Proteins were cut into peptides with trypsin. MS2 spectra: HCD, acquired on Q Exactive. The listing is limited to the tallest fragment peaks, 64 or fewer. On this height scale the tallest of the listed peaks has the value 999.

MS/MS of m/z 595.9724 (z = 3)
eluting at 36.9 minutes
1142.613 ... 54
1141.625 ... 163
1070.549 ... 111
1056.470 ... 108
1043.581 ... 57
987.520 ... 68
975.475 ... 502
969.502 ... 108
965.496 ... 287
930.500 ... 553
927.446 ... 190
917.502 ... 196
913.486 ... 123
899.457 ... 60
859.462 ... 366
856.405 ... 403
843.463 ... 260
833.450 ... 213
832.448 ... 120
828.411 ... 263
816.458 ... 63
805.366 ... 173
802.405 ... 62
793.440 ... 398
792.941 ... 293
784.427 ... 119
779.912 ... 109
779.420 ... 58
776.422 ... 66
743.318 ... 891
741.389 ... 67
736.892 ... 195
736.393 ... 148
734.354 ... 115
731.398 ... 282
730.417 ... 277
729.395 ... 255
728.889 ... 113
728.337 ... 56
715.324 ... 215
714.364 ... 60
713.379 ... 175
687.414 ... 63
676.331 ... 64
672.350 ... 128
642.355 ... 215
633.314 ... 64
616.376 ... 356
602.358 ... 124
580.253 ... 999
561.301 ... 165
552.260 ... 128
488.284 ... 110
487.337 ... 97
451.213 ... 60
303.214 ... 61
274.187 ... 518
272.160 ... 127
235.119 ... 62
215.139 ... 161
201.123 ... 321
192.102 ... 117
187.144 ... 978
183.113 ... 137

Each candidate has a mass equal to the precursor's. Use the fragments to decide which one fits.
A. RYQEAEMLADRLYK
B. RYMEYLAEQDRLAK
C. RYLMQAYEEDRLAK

The answer is B. Matches (b and y ions) = 0 for A, 13 for B and 4 for C.

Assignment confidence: 99%
Peak labels:
580.253  b4
743.318  b5
930.500  y8
856.405  b6
859.462  y7
201.123  y2-NH3
730.417  y6
828.411  a6
715.324  a5
927.446  b7
552.260  a4
602.358  y5
913.486  y8-NH3
1056.470  b8
487.337  y4
451.213  b3
1043.581  y9
728.337  b11^2+